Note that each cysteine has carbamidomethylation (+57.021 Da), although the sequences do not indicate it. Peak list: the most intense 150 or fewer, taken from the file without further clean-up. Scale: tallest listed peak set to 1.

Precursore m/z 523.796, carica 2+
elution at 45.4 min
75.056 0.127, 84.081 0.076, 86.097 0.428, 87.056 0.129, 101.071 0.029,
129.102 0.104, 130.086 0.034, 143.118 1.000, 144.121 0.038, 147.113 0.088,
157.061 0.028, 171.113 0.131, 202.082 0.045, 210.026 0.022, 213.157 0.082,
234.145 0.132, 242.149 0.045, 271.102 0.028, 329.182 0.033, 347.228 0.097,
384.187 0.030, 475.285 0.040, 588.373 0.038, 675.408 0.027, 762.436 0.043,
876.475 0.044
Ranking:
* GINSSLQLSK, 0.99
Calculated mass: 1045.5768 Da | Backbone bonds with an ion: 8 of 9 | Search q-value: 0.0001
Annotated peaks: y1 +K = 147.113 | y2 +S = 234.145 | y3 +L = 347.228 | y4 +Q = 475.285 | y5 +L = 588.373 | y6 +S = 675.408 | y7 +S = 762.436 | y8 +N = 876.475 | b2 +GI = 171.113 | y1-H2O = 129.102 | y1-NH3 = 130.086 | a2 = 143.118 | internal NS = 202.082 | internal LQ = 242.149 | internal SLQ = 329.182 | K-NH3 immonium = 84.081 | L/I immonium = 86.097 | N immonium = 87.056 | Q immonium = 101.071 | a2 M+1 = 144.121

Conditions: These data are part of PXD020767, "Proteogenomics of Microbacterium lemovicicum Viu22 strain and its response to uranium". Source organism: Microbacterium sp. LEw-1055. Recorded for this sample: strain: Viu22. The protein sample was treated with trypsin for digestion. Measurements were performed with Q Exactive HF as the instrument.